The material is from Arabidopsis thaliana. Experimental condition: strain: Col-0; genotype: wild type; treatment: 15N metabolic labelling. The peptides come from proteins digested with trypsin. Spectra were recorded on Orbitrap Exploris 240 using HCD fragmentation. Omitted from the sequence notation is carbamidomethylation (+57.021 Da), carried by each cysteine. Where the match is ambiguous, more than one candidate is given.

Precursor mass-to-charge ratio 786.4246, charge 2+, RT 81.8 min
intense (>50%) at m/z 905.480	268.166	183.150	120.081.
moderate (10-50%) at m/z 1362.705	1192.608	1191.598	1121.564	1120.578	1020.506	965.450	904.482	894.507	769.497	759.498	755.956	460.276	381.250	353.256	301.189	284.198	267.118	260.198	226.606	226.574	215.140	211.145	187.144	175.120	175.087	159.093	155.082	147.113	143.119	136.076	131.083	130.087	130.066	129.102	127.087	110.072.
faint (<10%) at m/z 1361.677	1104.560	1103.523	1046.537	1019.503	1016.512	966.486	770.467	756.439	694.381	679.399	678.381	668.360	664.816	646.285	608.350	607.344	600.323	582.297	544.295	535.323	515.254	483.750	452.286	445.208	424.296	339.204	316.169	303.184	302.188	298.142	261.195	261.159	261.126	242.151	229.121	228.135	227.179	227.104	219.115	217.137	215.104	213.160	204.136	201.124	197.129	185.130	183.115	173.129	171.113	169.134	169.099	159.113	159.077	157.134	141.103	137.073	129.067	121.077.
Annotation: 147.113 is y1 | 260.198 is y2 | 460.276 is y4 | 607.344 is y5 | 678.381 is y6 | 904.482 is y8 | 1019.503 is y9 | 1191.598 is y11 | 211.145 is b2 | 268.166 is b3 | 381.250 is b4 | 452.286 is b5 | 668.360 is b7 | 129.102 is y1-H2O | 130.087 is y1-NH3 | 1103.523 is y10-NH3 | 535.323 is b6-H2O | 183.150 is a2 | 353.256 is a4 | 242.151 is int. GLA | 284.198 is int. LGL | 298.142 is int. PEA | 445.208 is int. PEAF | 120.081 is imm. F
Leading candidate: PLGLATDPEAFAELK 0.99
Theoretical neutral mass: 1570.8243 Da
Share of listed intensity explained: 39%
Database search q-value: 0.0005
Residues whose order the peaks leave open: P1-L2, P8-E9, A12-E13